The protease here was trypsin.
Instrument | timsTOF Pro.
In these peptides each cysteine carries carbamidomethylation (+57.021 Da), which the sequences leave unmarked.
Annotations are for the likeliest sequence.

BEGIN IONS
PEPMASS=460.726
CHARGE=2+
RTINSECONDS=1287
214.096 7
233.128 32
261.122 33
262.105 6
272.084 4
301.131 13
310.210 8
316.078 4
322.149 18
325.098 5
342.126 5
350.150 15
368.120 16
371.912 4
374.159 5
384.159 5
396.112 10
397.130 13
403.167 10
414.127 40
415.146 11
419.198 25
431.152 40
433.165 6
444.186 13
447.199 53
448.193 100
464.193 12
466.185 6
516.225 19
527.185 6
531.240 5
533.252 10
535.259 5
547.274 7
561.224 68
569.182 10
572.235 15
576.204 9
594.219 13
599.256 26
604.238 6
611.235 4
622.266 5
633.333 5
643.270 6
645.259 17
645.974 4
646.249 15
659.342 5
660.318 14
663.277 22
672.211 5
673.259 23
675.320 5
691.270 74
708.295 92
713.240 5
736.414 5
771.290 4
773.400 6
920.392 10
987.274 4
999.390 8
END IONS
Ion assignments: 262.105 y2, 611.235 y4, 708.295 y5, 310.210 b3, 659.342 b5, 773.400 b6, 431.152 y3-NH3, 594.219 y4-NH3, 691.270 y5-NH3, 447.199 internal PYW, 464.193 internal YWN
Putative peptide: VIPYWNE
Confidence: 90%
PTMs: none
Elemental formula: C45H61N9O12
Calculated mass: 919.4440 Da
Bond coverage: 4 of 6
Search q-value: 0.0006
Termini: one end was not made by the enzyme
Residues the ladder does not order: V1-I2, Y4-W5